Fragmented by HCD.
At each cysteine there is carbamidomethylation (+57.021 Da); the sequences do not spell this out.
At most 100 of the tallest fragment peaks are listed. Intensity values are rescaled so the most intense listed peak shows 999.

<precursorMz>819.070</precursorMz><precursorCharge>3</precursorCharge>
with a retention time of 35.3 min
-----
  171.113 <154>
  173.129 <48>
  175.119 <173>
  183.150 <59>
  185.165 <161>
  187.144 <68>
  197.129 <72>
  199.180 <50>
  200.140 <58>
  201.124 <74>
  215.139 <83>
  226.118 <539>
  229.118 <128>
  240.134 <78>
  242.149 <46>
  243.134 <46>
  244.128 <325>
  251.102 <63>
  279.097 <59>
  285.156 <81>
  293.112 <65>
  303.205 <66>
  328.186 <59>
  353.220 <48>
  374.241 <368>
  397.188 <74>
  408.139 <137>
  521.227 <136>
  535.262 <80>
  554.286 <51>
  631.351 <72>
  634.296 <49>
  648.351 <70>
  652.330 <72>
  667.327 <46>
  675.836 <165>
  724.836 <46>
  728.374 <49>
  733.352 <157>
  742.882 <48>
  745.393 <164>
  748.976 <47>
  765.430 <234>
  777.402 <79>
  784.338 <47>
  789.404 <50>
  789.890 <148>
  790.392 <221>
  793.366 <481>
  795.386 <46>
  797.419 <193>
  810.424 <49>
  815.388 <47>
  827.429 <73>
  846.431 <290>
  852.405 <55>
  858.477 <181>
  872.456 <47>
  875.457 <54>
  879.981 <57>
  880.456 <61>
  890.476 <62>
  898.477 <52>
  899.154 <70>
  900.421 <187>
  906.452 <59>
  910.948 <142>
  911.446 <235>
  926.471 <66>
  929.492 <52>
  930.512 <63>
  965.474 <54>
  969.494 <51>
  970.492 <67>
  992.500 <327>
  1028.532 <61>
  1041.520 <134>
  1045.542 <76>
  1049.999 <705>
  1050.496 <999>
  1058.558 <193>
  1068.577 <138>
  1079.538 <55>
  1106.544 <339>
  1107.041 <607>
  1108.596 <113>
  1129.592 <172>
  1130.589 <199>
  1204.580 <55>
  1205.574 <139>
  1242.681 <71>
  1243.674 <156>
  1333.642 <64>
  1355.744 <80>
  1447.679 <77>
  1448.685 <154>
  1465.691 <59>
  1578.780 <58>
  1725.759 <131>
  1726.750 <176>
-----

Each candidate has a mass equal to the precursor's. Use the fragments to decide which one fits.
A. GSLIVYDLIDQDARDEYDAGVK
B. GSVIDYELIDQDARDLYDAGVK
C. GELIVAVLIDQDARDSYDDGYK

B, peptide GSVIDYELIDQDARDLYDAGVK. Match counts for b and y ions: 3 for A, 16 for B and 0 for C.

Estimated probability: 99%
Labelled peaks: y18^2 iso1 1050.496, y18^2 1049.999, y19^2 iso1 1107.041, b3-H2O 226.118, y4 374.241, y19^2 1106.544, y17^2 992.500, b3 244.128, y15^2 846.431, y16^2 iso1 911.446, y14^2 iso1 790.392, y12^2 675.836, y13^2 733.352, y13-NH3 1448.685, y14^2 789.890, y16^2 910.948, y11-NH3 1205.574, int DYE 408.139, int IDYE 521.227, y13-H2O 1447.679, y6 652.330, y3 303.205, y12-NH3 1333.642, y8 880.456, int VID 328.186, y13 1465.691, y14 1578.780, y11-H2O 1204.580, y10^2 554.286, y12-NH3^2 667.327, y13-NH3^2 724.836